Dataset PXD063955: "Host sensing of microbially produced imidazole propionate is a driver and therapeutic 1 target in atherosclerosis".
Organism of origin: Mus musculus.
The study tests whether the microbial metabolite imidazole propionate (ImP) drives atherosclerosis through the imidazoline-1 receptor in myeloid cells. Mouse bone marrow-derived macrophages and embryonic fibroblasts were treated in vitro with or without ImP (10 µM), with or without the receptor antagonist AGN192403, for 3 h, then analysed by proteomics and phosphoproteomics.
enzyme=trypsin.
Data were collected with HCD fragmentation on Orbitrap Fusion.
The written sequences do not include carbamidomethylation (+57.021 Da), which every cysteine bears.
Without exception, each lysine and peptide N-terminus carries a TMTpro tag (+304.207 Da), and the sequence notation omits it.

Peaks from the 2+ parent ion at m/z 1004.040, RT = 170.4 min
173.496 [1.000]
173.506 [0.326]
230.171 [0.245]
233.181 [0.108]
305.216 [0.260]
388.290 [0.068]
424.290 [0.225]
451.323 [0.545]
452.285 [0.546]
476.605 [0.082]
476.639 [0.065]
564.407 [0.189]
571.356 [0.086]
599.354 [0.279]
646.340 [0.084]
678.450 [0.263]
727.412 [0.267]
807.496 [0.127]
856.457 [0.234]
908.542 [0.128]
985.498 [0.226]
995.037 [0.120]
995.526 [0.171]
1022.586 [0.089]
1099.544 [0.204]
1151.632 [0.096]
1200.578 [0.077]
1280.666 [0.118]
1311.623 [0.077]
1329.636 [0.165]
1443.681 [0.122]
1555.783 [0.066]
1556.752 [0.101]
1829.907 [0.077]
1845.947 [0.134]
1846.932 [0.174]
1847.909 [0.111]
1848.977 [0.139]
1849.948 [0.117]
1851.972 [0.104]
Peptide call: FFQEENTENLK, probability 99%
Modified residues: only the fixed ones | Molecular formula: C78[13C]14H141N17[15N]4O28 | Calculated mass: 2006.0606 Da | Share of listed intensity explained: 61% | Cleavages seen: 10 of 10 | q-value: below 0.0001 | Source protein: 26S proteasome non-ATPase regulatory subunit 12 (Psmd12, Q9D8W5) | Position in protein: 213-223 | Neutral mass: 2006.065 Da | Order taken from the database: none
Fragment matches: 305.22 -> whole tag, 424.29 -> a(1), 451.32 -> y(1), 452.29 -> b(1), 564.41 -> y(2), 571.36 -> a(2), 599.35 -> b(2), 678.45 -> y(3), 727.41 -> b(3), 807.50 -> y(4), 856.46 -> b(4), 908.54 -> y(5), 985.50 -> b(5), 995.04 -> precursor-H2O++, 995.53 -> precursor-NH3++, 1022.59 -> y(6), 1099.54 -> b(6), 1151.63 -> y(7), 1280.67 -> y(8), 1311.62 -> b(8)-H2O, 1329.64 -> b(8), 1443.68 -> b(9), 1556.75 -> b(10)